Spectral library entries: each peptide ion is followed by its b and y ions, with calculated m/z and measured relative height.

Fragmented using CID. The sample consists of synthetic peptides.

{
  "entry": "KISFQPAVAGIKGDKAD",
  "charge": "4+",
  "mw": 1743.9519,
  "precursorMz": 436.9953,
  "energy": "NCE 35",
  "peakList": {"134.045": [1, "y1"],"165.113": [1, "b3++"],"167.092": [1, "y3++"],"205.082": [1, "y2"],"224.606": [2, "y4++"],"238.647": [1, "b4++"],"242.186": [2, "b2"],"249.473": [1, "y7+++"],"253.116": [1, "y5++"],"268.480": [1, "y8+++"],"292.159": [1, "y9+++"],"302.676": [36, "b5++"],"317.164": [1, "y6++"],"325.182": [3, "y10+++"],"329.218": [4, "b3"],"333.177": [1, "y3"],"351.203": [4, "b6++"],"373.706": [1, "y7++"],"381.212": [48, "y12+++"],"386.721": [5, "b7++"],"402.217": [6, "y8++"],"414.252": [1, "b12+++"],"423.898": [2, "y13+++"],"437.735": [1, "y9++"],"448.204": [1, "y4"],"471.601": [1, "b14+++"],"471.774": [1, "b9++"],"472.921": [1, "y14+++"],"476.287": [14, "b4"],"487.269": [15, "y10++"],"500.285": [1, "b10++"],"501.932": [1, "y15+++"],"505.225": [1, "y5"],"514.300": [1, "b15+++"],"522.788": [5, "y11++"],"537.979": [1, "b16+++"],"539.626": [1, "y16+++"],"571.314": [100, "y12++"],"604.345": [10, "b5"],"633.320": [1, "y6"],"635.344": [1, "y13++"],"701.398": [1, "b6"],"706.898": [1, "b14++"],"708.878": [1, "y14++"],"746.404": [1, "y7"],"770.946": [1, "b15++"],"772.435": [1, "b7"],"803.426": [1, "y8"],"871.504": [1, "b8"],"874.463": [1, "y9"]}
}

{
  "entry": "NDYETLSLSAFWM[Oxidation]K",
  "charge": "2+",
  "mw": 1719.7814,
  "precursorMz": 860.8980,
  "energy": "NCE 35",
  "peakList": {"294.148": [6, "y2"],"393.140": [10, "b3"],"480.228": [34, "y3"],"493.244": [1, "y8++"],"522.183": [9, "b4"],"600.310": [1, "y10++"],"623.231": [9, "b5"],"627.296": [60, "y4"],"664.831": [1, "y11++"],"698.333": [48, "y5"],"736.315": [27, "b6"],"746.363": [11, "y12++"],"785.365": [95, "y6"],"823.347": [14, "b7"],"898.449": [38, "y7"],"936.431": [13, "b8"],"985.481": [100, "y8"],"1023.463": [17, "b9"],"1094.500": [7, "b10"],"1098.565": [24, "y9"],"1199.613": [32, "y10"],"1241.568": [21, "b11"],"1328.656": [16, "y11"],"1427.648": [7, "b12"],"1491.719": [4, "y12"],"1574.683": [9, "b13"]}
}

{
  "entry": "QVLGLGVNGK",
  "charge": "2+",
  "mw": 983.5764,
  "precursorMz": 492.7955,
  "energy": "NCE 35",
  "peakList": {"147.113": [1, "y1"],"204.134": [2, "y2"],"228.134": [16, "b2"],"237.637": [1, "y5++"],"294.179": [4, "y6++"],"318.177": [8, "y3"],"341.218": [7, "b3"],"379.232": [21, "y8++"],"398.240": [2, "b4"],"417.246": [8, "y4"],"428.766": [8, "y9++"],"474.267": [100, "y5"],"511.324": [5, "b5"],"568.345": [2, "b6"],"587.351": [10, "y6"],"644.373": [31, "y7"],"667.414": [2, "b7"],"757.457": [42, "y8"],"781.457": [1, "b8"],"838.478": [3, "b9"],"856.525": [9, "y9"]}
}

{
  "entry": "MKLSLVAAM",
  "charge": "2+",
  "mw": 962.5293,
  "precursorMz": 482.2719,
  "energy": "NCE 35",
  "peakList": {"150.058": [39, "y1"],"221.095": [40, "y2"],"260.143": [17, "b2"],"287.175": [1, "b5++"],"292.133": [40, "y3"],"372.228": [5, "b7++"],"373.227": [12, "b3"],"391.201": [32, "y4"],"407.746": [42, "b8++"],"416.752": [4, "y8++"],"460.259": [26, "b4"],"504.285": [12, "y5"],"573.343": [35, "b5"],"591.317": [7, "y6"],"672.411": [100, "b6"],"704.401": [31, "y7"],"743.448": [63, "b7"],"814.486": [91, "b8"],"832.496": [11, "y8"]}
}

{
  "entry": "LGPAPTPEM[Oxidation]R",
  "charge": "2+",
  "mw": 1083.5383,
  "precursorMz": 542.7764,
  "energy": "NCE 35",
  "peakList": {"171.113": [1, "b2"],"175.119": [1, "y1"],"268.166": [5, "b3"],"322.154": [3, "y2"],"325.152": [1, "y5++"],"339.203": [21, "b4"],"373.679": [20, "y6++"],"409.197": [1, "y7++"],"436.255": [2, "b5"],"451.197": [1, "y3"],"457.724": [75, "y8++"],"486.234": [16, "y9++"],"537.303": [1, "b6"],"548.250": [3, "y4"],"634.356": [1, "b7"],"649.297": [2, "y5"],"746.350": [100, "y6"],"763.398": [2, "b8"],"817.387": [3, "y7"],"910.434": [1, "b9"],"914.440": [1, "y8"],"971.461": [1, "y9"]}
}

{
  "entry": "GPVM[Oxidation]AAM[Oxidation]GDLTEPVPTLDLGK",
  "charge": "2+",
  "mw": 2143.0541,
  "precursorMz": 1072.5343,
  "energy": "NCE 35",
  "peakList": {"317.218": [2, "y3"],"401.185": [2, "b4"],"432.245": [7, "y4"],"472.222": [2, "b5"],"543.260": [4, "b6"],"545.329": [5, "y5"],"646.377": [1, "y6"],"690.295": [6, "b7"],"699.380": [1, "y13++"],"743.430": [100, "y7"],"747.316": [1, "b8"],"801.408": [1, "y15++"],"836.927": [1, "y16++"],"842.498": [3, "y8"],"862.343": [12, "b9"],"872.445": [1, "y17++"],"939.551": [84, "y9"],"945.963": [10, "y18++"],"975.427": [12, "b10"],"995.497": [2, "y19++"],"1044.024": [1, "y20++"],"1076.475": [1, "b11"],"1169.641": [34, "y11"],"1205.518": [31, "b12"],"1282.725": [23, "y12"],"1302.570": [2, "b13"],"1397.752": [7, "y13"],"1401.639": [60, "b14"],"1454.774": [23, "y14"],"1498.692": [2, "b15"],"1599.739": [4, "b16"],"1601.809": [14, "y15"],"1672.846": [10, "y16"],"1712.823": [7, "b17"],"1743.883": [10, "y17"],"1827.850": [7, "b18"],"1890.919": [1, "y18"],"1940.934": [6, "b19"],"1989.987": [1, "y19"],"1997.956": [2, "b20"]}
}

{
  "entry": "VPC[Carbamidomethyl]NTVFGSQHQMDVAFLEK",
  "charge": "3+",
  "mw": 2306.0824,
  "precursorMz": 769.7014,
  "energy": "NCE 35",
  "peakList": {"276.155": [5, "y2"],"304.176": [2, "y5++"],"357.159": [7, "b3"],"389.239": [13, "y3"],"411.224": [1, "y7++"],"471.202": [9, "b4"],"536.308": [14, "y4"],"540.773": [5, "y9++"],"572.250": [15, "b5"],"607.345": [19, "y5"],"609.303": [41, "y10++"],"614.282": [15, "b11++"],"671.318": [13, "b6"],"673.332": [27, "y11++"],"678.312": [50, "b12++"],"706.413": [49, "y6"],"716.848": [23, "y12++"],"743.832": [32, "b13++"],"745.359": [47, "y13++"],"801.345": [36, "b14++"],"818.893": [100, "y14++"],"821.440": [28, "y7"],"850.880": [8, "b15++"],"875.408": [9, "b8"],"886.398": [24, "b16++"],"918.951": [42, "y16++"],"952.481": [47, "y8"],"959.932": [12, "b17++"],"962.440": [5, "b9"],"975.973": [68, "y17++"],"1016.474": [12, "b18++"],"1080.539": [35, "y9"],"1080.996": [35, "b19++"],"1090.499": [14, "b10"],"1217.598": [12, "y10"],"1227.557": [2, "b11"],"1355.616": [1, "b12"],"1486.657": [1, "b13"],"1489.710": [1, "y13"],"1601.683": [1, "b14"],"1636.779": [1, "y14"],"1700.752": [1, "b15"],"1735.847": [1, "y15"],"1836.895": [1, "y16"]}
}

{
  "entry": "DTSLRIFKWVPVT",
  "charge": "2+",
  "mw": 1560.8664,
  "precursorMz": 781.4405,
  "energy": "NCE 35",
  "peakList": {"219.134": [1, "y2"],"304.114": [1, "b3"],"316.187": [24, "y3"],"365.218": [1, "y6++"],"415.255": [6, "y4"],"417.198": [1, "b4"],"417.229": [1, "b7++"],"481.277": [1, "b8++"],"495.295": [1, "y8++"],"573.299": [4, "b5"],"573.345": [4, "y9++"],"574.317": [4, "b9++"],"601.334": [4, "y5"],"623.851": [11, "b10++"],"629.887": [1, "y10++"],"672.377": [9, "b11++"],"673.403": [2, "y11++"],"686.383": [4, "b6"],"721.911": [17, "b12++"],"723.927": [29, "y12++"],"729.429": [3, "y6"],"833.452": [19, "b7"],"876.498": [1, "y7"],"961.547": [16, "b8"],"989.582": [1, "y8"],"1145.683": [1, "y9"],"1147.626": [11, "b9"],"1246.694": [100, "b10"],"1258.767": [1, "y10"],"1343.747": [1, "b11"],"1345.799": [1, "y11"],"1442.815": [1, "b12"]}
}

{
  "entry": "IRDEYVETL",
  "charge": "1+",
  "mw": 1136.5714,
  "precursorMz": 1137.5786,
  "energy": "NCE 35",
  "peakList": {"362.192": [1, "y3"],"385.219": [10, "b3"],"461.261": [1, "y4"],"514.262": [16, "b4"],"624.324": [1, "y5"],"677.325": [7, "b5"],"753.367": [1, "y6"],"776.394": [12, "b6"],"868.393": [1, "y7"],"905.436": [70, "b7"],"1006.484": [11, "b8"],"1024.495": [100, "y8"]}
}